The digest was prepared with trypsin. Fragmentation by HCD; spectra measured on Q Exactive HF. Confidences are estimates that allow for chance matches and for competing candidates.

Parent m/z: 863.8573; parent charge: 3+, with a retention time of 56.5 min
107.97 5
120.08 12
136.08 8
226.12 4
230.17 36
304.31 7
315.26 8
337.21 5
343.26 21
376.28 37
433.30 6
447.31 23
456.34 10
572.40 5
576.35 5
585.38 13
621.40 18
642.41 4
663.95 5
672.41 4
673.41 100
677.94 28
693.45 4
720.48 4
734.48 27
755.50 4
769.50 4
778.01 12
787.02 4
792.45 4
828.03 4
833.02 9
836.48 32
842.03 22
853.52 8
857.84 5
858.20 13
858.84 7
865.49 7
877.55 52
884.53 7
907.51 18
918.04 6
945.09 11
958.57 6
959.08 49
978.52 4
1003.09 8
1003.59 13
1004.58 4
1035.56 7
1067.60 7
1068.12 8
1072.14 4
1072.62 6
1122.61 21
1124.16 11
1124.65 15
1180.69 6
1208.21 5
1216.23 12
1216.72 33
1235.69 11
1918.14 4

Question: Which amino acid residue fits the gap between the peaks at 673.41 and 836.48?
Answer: The spacing of 163.07 matches tyrosine (Y), whose residue mass is 163.06.

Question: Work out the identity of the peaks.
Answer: imm. Y 136.08; cleaved tag 230.17; a1 315.26; y4 2+ 337.21; b1 343.26; y1 376.28; y2 447.31; b2 456.34; y3 576.35; b3 585.38; b7 2+ 621.40; b4 642.41; y4 673.41; b8 2+ 677.94; b9 2+ 734.48; b5 755.50; b10 2+ 778.01; b11-H2O 2+ 833.02; y5 836.48; b11 2+ 842.03; y11 2+ 853.52; precursor-H2O 3+ 857.84; b12 2+ 877.55; b6 884.53; y6 907.51; y12 2+ 918.04; b13 2+ 959.08; y14 2+ 1003.09; y14 2+ M+1 1003.59; y7 1035.56; b15 2+ 1072.14; y8 1122.61; y16 2+ 1124.16; y9 1235.69

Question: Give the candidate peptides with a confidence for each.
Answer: (tmt)-LLEGIEK(tmt)IISQAYPEAK(tmt)
Assignment confidence: very strong
Runners-up: none

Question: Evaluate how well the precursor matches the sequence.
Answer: +4.0 ppm, based on a calculated m/z of 863.8539.

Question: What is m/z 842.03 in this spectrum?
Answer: The peak at m/z 842.03 is assigned to b11 2+, which represents the first 11 residues (LLEGIEKIISQ), charge 2+.

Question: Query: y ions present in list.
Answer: y1, y2, y3, y4, y5, y6, y7, y8, y9, y11, y12, y14 and y16.